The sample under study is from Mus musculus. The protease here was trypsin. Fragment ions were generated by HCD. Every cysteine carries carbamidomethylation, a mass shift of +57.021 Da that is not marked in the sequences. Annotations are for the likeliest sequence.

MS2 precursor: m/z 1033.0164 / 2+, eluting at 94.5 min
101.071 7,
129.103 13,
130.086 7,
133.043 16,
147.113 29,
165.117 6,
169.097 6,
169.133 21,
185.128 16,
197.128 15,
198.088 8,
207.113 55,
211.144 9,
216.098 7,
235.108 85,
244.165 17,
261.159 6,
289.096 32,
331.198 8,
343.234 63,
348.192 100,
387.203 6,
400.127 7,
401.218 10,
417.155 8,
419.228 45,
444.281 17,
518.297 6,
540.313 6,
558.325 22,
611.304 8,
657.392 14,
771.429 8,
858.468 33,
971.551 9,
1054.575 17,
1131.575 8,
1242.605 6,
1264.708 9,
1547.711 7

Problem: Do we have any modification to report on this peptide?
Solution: Nope.

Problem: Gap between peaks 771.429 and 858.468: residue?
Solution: Subtraction gives 87.039, which matches the residue mass of serine (S) (87.032).

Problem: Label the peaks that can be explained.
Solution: 147.113 = y1 +K, 343.234 = y3 +PV, 444.281 = y4 +T, 558.325 = y5 +N, 657.392 = y6 +V, 771.429 = y7 +N, 858.468 = y8 +S, 971.551 = y9 +L, 1131.575 = y10 +C, 235.108 = b2 +SF, 348.192 = b3 +L, 419.228 = b4 +A, 518.297 = b5 +V, 129.103 = y1-H2O, 130.086 = y1-NH3, 540.313 = y5-H2O, 1242.605 = y11-NH3, 401.218 = b4-H2O, 207.113 = a2, 169.133 = int(PV-CO), 185.128 = int(LA), 197.128 = int(PV), 198.088 = int(NT-H2O), 216.098 = int(NT), 261.159 = int(FL), 289.096 = int(CQ), 417.155 = int(CQQ), 101.071 = Q immonium, 133.043 = C(cam) immonium

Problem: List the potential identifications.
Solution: SFLAVCQQCLSNVNTPVK (0.99)

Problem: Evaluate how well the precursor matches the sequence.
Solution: The m/z should be 1033.0139 in theory, so the error is +2.4 ppm.